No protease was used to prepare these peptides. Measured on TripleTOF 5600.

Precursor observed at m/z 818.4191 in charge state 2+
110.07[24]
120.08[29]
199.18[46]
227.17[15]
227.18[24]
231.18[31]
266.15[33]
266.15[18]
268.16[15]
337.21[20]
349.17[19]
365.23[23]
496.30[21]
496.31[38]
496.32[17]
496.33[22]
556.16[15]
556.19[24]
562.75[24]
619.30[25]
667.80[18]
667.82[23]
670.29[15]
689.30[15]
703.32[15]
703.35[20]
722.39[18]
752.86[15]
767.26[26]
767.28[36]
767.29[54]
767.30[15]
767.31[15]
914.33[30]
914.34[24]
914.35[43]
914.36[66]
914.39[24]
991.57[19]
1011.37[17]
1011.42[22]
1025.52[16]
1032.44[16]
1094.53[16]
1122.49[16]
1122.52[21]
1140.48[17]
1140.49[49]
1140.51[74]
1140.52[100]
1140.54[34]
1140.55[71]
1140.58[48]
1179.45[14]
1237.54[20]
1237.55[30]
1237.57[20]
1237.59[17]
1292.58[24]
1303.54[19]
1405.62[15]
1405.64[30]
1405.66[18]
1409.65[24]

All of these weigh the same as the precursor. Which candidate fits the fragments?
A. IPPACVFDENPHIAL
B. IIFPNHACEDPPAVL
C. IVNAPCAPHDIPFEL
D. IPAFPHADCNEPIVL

The answer is B, IIFPNHACEDPPAVL. The number of matched b and y ions is 1 for A, 11 for B, 1 for C and 5 for D.

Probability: 0.98
Peak annotations:
110.07,imm. H
120.08,imm. F
199.18,a2
227.18,b2
266.15,internal PPA
268.16,internal PAV
349.17,internal PNH
496.31,y5
619.30,b11++
667.82,b12++
703.32,b13++
722.39,b6
752.86,b14++
1122.49,b10-H2O
1140.52,b10
1237.57,b11
1405.66,b13
1409.65,y13